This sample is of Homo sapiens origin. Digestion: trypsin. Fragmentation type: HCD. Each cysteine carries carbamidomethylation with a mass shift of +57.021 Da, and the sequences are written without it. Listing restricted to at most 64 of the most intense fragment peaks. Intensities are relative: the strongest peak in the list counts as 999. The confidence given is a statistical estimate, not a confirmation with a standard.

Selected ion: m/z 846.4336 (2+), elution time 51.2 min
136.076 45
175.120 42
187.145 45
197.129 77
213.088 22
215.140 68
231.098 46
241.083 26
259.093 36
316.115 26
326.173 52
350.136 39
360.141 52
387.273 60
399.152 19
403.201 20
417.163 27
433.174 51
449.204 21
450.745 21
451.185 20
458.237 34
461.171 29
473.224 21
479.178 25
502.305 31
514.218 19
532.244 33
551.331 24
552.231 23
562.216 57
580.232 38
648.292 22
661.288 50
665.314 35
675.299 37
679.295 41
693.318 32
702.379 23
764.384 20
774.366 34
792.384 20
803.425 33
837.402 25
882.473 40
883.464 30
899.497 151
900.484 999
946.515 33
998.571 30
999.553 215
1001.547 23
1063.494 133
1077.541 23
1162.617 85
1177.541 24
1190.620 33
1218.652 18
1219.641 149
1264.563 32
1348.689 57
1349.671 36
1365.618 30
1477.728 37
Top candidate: ITEEGYVPTAQ[Deamidated]DVLR, very strong, 99%
Calculated mass: 1690.8414 Da
Error: +6.7 ppm
Bond coverage: 11 of 14
Protein: Guanine nucleotide-binding protein subunit alpha-15 (GNA15, P30679)
Measured neutral mass: 1690.853 Da
Order taken from the database: I1-T2, A10-Q11, V13-L14
Fragment matches: immonium Y 136.08 | y1 175.12 | a2 187.15 | b2-H2O 197.13 | internal TE-H2O 213.09 | b2 215.14 | internal TE 231.10 | internal EE-H2O 241.08 | internal EE 259.09 | internal EEG 316.12 | b3-H2O 326.17 | internal EGY 350.14 | internal TEE 360.14 | y3 387.27 | internal TEEG 417.16 | internal EGYV 449.20 | y8 2+ 450.75 | b4 473.22 | internal EEGY 479.18 | y4 502.31 | internal PTAQ[Deamidated]D 514.22 | a6 665.31 | b6-H2O 675.30 | b6 693.32 | y6 702.38 | a7 764.38 | b7-H2O 774.37 | b7 792.38 | y7 803.43 | y8-H2O 882.47 | y8-NH3 883.46 | y8 900.48 | y9 999.55 | y10 1162.62 | y11 1219.64 | y12 1348.69 | y13 1477.73